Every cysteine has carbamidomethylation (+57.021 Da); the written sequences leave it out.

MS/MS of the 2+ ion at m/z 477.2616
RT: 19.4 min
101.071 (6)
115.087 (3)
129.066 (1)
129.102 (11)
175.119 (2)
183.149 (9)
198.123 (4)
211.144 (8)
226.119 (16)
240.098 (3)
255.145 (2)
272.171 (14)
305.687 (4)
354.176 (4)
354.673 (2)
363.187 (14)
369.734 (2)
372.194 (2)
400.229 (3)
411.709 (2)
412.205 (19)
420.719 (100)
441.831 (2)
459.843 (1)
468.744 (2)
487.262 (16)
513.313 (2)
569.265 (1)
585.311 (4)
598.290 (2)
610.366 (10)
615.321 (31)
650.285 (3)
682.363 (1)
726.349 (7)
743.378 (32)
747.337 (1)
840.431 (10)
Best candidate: LPQQSQPR (99%)
Mods: none; Formula: C40H68N14O13; Calculated monoisotopic mass: 952.5090 Da; Error: -0.4 ppm; Intensity explained: 86%; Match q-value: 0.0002; Protein's organism: Toxoplasma gondii; Order not shown by the fragments: none
Assignments: y7++ 420.719 | y6 743.378 | y5 615.321 | y7-NH3++ 412.205 | internal-PQ 226.119 | y4 487.262 | y6-H2O++ 363.187 | y2 272.171 | y7 840.431 | a2 183.149 | b2 211.144 | y6-NH3 726.349 | Q immonium 101.071 | internal-PQQ 354.176 | internal-PQ-CO 198.123 | y3 400.229 | y5-NH3 598.290 | y2-NH3 255.145 | y6++ 372.194 | y1 175.119 | p-NH3++ 468.744 | y7-H2O++ 411.709 | internal-PQQSQ 569.265

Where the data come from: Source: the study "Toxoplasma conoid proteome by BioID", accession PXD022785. Organism of origin: Toxoplasma gondii RH. The study sought to identify conoid-associated proteins in Toxoplasma gondii tachyzoites by proximity biotinylation (BioID). Three apical bait proteins (SAS6L, RNG2, MORN3) were fused to the biotin ligase BirA*, and streptavidin-enriched proteins were compared with those from the untagged parental line by label-free spectral counting. Sample conditions: strain: RH Δku80 TATi; material: tachyzoites; treatment: biotin; dose: 150 µM; time: 24 h; medium: ED1 medium in human foreskin fibroblasts; extract: streptavidin pulldown. Digestion enzyme: trypsin. Mass spectrometer: Q Exactive.